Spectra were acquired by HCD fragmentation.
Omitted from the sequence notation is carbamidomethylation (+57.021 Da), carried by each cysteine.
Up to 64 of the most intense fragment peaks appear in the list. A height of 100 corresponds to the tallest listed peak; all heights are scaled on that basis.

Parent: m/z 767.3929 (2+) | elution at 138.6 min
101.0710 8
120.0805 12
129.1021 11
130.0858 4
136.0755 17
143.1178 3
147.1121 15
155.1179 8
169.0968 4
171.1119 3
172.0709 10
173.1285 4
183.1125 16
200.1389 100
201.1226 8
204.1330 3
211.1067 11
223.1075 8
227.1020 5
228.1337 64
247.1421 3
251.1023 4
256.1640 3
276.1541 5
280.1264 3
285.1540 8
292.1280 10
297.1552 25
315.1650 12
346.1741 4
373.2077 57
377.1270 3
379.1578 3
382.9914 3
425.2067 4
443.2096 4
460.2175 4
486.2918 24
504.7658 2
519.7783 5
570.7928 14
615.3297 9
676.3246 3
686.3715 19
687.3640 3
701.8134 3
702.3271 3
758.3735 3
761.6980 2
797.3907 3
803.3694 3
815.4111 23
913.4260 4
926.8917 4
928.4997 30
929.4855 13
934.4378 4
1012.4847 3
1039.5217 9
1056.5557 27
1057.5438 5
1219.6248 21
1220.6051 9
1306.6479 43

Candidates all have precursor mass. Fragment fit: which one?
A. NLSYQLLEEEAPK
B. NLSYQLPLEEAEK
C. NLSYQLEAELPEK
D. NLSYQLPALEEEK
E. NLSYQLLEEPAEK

C, namely NLSYQLEAELPEK. The b and y ions that match come to 9 for A, 9 for B, 13 for C, 9 for D and 10 for E.

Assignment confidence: 0.99
Annotated peaks: a2 at 200.1389 | b2 at 228.1337 | y3 at 373.2077 | y11 at 1306.6479 | y8 at 928.4997 | y9 at 1056.5557 | b3-H2O at 297.1552 | y4 at 486.2918 | y7 at 815.4111 | y10 at 1219.6248 | y6 at 686.3715 | imm Y at 136.0755 | internal LS-H2O at 183.1125 | y1 at 147.1121 | b3 at 315.1650 | y1-H2O at 129.1021 | b2-NH3 at 211.1067 | internal YQ at 292.1280 | y5 at 615.3297 | y9-NH3 at 1039.5217 | internal LS at 201.1226 | internal SY-CO at 223.1075 | imm Q at 101.0710 | y9-H2O^2 at 519.7783 | internal PE at 227.1020 | y2 at 276.1541 | internal LS-CO at 173.1285 | internal LEAE at 443.2096 | internal SY at 251.1023 | y1-NH3 at 130.0858 | b4-H2O at 460.2175 | internal SYQ at 379.1578